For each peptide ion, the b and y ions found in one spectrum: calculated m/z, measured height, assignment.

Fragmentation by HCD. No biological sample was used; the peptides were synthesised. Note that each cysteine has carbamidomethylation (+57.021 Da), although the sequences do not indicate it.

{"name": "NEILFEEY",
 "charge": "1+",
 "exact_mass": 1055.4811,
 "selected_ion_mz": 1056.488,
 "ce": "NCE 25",
 "ms2": [[182.081, 39, "y1"], [244.093, 357, "b2"], [311.124, 70, "y2"], [357.177, 999, "b3"], [440.166, 56, "y3"], [470.261, 583, "b4"], [587.235, 133, "y4"], [617.329, 245, "b5"], [700.319, 127, "y5"], [746.372, 227, "b6"], [813.403, 56, "y6"], [875.415, 165, "b7"]]}

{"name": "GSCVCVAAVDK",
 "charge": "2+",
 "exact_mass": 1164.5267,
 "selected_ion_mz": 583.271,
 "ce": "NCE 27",
 "ms2": [[145.061, 55, "b2"], [147.113, 63, "y1"], [262.140, 217, "y2"], [305.091, 282, "b3"], [361.208, 113, "y3"], [381.694, 17, "y7++"], [404.160, 83, "b4"], [431.229, 17, "y8++"], [432.245, 175, "y4"], [503.282, 250, "y5"], [511.244, 375, "y9++"], [554.760, 40, "y10++"], [564.190, 28, "b5"], [602.351, 224, "y6"], [663.259, 22, "b6"], [734.296, 21, "b7"], [762.381, 999, "y7"], [805.333, 22, "b8"], [861.450, 437, "y8"], [904.402, 18, "b9"], [1021.481, 92, "y9"]]}

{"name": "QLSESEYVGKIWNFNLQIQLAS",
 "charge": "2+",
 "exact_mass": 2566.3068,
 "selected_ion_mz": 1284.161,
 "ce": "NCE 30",
 "ms2": [[242.150, 999, "b2"], [418.230, 203, "y4"], [674.299, 130, "b6"], [837.362, 199, "b7"], [841.415, 79, "b14++"], [936.431, 200, "b8"], [954.978, 251, "b16++"], [993.452, 102, "b9"], [1075.549, 88, "b18++"], [1121.547, 146, "b10"], [1234.631, 281, "b11"], [1420.711, 140, "b12"], [1534.754, 100, "b13"]]}

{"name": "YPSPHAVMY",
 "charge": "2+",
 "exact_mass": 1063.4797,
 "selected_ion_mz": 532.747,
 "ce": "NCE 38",
 "ms2": [[182.081, 999, "y1"], [261.123, 197, "b2"], [291.637, 744, "b5++"], [310.647, 45, "y5++"], [313.122, 483, "y2"], [327.156, 618, "b6++"], [348.155, 94, "b3"], [376.690, 85, "b7++"], [442.210, 13, "b8++"], [445.208, 57, "b4"], [451.215, 61, "y8++"], [483.227, 10, "y4"], [582.267, 260, "b5"], [620.286, 141, "y5"], [653.304, 499, "b6"], [717.339, 141, "y6"], [752.373, 216, "b7"], [804.371, 77, "y7"], [883.413, 32, "b8"], [901.424, 49, "y8"]]}

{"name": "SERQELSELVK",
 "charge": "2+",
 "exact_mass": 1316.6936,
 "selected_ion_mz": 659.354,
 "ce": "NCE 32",
 "ms2": [[147.113, 603, "y1"], [217.082, 81, "b2"], [246.181, 379, "y2"], [359.265, 120, "y3"], [372.188, 25, "b6++"], [373.183, 60, "b3"], [415.704, 38, "b7++"], [480.225, 172, "b8++"], [488.308, 27, "y4"], [501.242, 19, "b4"], [536.767, 93, "b9++"], [551.317, 92, "y9++"], [575.340, 55, "y5"], [586.301, 14, "b10++"], [630.284, 111, "b5"], [688.424, 47, "y6"], [743.368, 145, "b6"], [817.467, 21, "y7"], [830.400, 92, "b7"], [945.525, 32, "y8"], [959.443, 999, "b8"], [1072.527, 760, "b9"], [1171.595, 412, "b10"]]}

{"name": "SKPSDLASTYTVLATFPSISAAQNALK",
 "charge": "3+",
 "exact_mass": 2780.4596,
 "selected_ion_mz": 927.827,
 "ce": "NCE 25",
 "ms2": [[147.113, 30, "y1"], [157.097, 7, "b3++"], [216.134, 149, "b2"], [260.197, 29, "y2"], [287.171, 6, "y5++"], [313.187, 3, "b3"], [331.234, 14, "y3"], [445.277, 40, "y4"], [458.267, 3, "y9++"], [515.246, 17, "b5"], [525.759, 3, "b10++"], [550.309, 516, "y11++"], [573.336, 41, "y5"], [576.283, 36, "b11++"], [623.843, 157, "y12++"], [625.817, 89, "b12++"], [628.330, 26, "b6"], [644.373, 72, "y6"], [674.367, 24, "y13++"], [682.359, 113, "b13++"], [699.367, 55, "b7"], [709.886, 28, "y14++"], [715.410, 85, "y7"], [717.877, 71, "b14++"], [766.428, 8, "y15++"], [768.401, 79, "b15++"], [786.399, 18, "b8"], [802.442, 193, "y8"], [841.935, 23, "b16++"], [887.447, 14, "b9"], [890.462, 10, "b17++"], [915.526, 41, "y9"], [1002.558, 62, "y10"], [1050.510, 18, "b10"], [1099.611, 999, "y11"], [1151.558, 28, "b11"], [1246.679, 112, "y12"], [1250.626, 75, "b12"], [1261.642, 5, "b25++"], [1283.674, 5, "y25++"], [1347.721, 98, "y26++"], [1347.727, 98, "y13"], [1363.710, 33, "b13"], [1418.764, 41, "y14"], [1434.747, 31, "b14"], [1531.848, 16, "y15"], [1535.795, 27, "b15"], [1682.864, 33, "b16"]]}

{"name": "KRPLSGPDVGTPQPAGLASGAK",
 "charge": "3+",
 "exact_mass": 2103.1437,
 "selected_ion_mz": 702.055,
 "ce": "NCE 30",
 "ms2": [[147.113, 66, "y1"], [285.203, 30, "b2"], [362.203, 46, "y4"], [386.222, 146, "y9++"], [426.240, 117, "b8++"], [433.241, 29, "y5"], [475.775, 128, "b9++"], [498.777, 403, "y11++"], [504.285, 90, "b10++"], [549.301, 49, "y12++"], [554.809, 309, "b11++"], [603.336, 107, "b12++"], [603.346, 107, "y7"], [667.365, 138, "b13++"], [674.383, 61, "y8"], [771.436, 999, "y9"], [851.473, 122, "b8"], [899.495, 77, "y10"], [950.542, 66, "b9"], [996.547, 430, "y11"], [1007.563, 84, "b10"], [1108.611, 251, "b11"], [1154.616, 46, "y13"]]}

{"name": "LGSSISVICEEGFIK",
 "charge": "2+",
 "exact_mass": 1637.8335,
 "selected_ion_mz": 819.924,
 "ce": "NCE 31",
 "ms2": [[147.113, 162, "y1"], [171.113, 177, "b2"], [258.145, 135, "b3"], [260.197, 68, "y2"], [345.177, 165, "b4"], [407.265, 49, "y3"], [458.261, 65, "b5"], [464.287, 208, "y4"], [498.247, 31, "y8++"], [545.293, 30, "b6"], [593.329, 140, "y5"], [722.372, 128, "y6"], [763.382, 34, "y14++"], [882.403, 480, "y7"], [995.487, 683, "y8"], [1094.555, 315, "y9"], [1181.587, 999, "y10"], [1294.671, 161, "y11"], [1381.703, 62, "y12"], [1525.757, 36, "y14"]]}

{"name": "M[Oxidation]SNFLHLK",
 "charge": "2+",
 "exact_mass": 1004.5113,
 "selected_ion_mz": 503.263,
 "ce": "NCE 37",
 "ms2": [[147.113, 833, "y1"], [235.075, 426, "b2"], [260.197, 747, "y2"], [329.208, 48, "y5++"], [349.118, 103, "b3"], [397.256, 999, "y3"], [496.186, 165, "b4"], [510.340, 465, "y4"], [609.270, 202, "b5"], [657.408, 471, "y5"], [746.329, 46, "b6"], [771.451, 302, "y6"], [858.483, 305, "y7"]]}